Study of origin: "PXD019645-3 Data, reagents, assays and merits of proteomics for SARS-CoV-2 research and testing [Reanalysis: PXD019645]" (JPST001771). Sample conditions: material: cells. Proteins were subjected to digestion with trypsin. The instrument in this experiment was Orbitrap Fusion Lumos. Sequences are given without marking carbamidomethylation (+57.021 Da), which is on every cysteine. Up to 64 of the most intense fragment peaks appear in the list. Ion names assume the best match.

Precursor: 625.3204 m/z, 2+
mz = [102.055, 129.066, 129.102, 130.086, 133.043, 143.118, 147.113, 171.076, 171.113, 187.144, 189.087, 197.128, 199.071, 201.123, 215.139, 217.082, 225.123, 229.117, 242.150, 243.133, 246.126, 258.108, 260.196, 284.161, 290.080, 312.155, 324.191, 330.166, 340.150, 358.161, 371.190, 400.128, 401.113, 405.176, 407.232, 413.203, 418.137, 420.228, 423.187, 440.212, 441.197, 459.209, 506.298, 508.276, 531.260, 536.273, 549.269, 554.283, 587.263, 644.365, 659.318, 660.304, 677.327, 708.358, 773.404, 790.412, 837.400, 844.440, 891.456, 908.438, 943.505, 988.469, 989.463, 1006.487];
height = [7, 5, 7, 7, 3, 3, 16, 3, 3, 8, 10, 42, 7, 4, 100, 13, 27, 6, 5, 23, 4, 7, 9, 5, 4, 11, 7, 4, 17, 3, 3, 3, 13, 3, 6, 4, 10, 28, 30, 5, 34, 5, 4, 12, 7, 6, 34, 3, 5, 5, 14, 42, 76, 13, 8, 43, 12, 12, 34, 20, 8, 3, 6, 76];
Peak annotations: y1 (147.11); y2 (260.20); y3 (407.23); y4 (506.30); y6 (708.36); y7 (837.40); y8 (908.44); b2 (243.13); y1-H2O (129.10); y1-NH3 (130.09); y7-CH4SO (773.40); y8-CH4SO (844.44); y9-CH4SO (943.51); b2-H2O (225.12); b3-H2O (324.19); a1 (102.06); a2 (215.14)
Suggested sequence: EIVAESDVM(ox)LK
Reliability: confident
Elemental formula: C53H92N12O20S; Calculated mass: 1248.6272 Da; Explained intensity: 30%; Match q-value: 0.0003